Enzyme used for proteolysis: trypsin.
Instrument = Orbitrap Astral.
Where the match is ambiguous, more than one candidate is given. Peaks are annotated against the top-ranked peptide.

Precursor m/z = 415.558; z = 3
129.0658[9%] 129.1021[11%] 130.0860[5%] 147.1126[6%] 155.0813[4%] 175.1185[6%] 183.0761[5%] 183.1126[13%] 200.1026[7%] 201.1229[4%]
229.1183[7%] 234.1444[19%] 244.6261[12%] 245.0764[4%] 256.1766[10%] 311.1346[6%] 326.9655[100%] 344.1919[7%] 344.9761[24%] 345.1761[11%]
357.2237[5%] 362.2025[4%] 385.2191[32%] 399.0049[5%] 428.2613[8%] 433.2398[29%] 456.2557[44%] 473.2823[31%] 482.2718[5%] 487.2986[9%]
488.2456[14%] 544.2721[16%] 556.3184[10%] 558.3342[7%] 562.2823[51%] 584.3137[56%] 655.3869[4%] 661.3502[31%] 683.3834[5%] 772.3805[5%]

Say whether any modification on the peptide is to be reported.
Nope.

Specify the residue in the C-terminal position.
The residue is lysine (K).

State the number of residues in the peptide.
Length: 11 residues.

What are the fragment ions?
147.11 y1, 234.14 y2, 362.20 y3, 433.24 y4, 562.28 y5, 661.35 y6, 256.18 b2, 385.22 b3, 456.26 b4, 584.31 b5, 683.38 b6, 129.10 y1-H2O, 130.09 y1-NH3, 344.19 y3-H2O, 345.18 y3-NH3, 544.27 y5-H2O, 772.38 y7-NH3, 357.22 a3, 428.26 a4, 556.32 a5, 655.39 a6, 200.10 AQ internal, 201.12 VE-CO internal, 229.12 VE internal

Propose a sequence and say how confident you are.
RVEAQVEAQSK - 0.99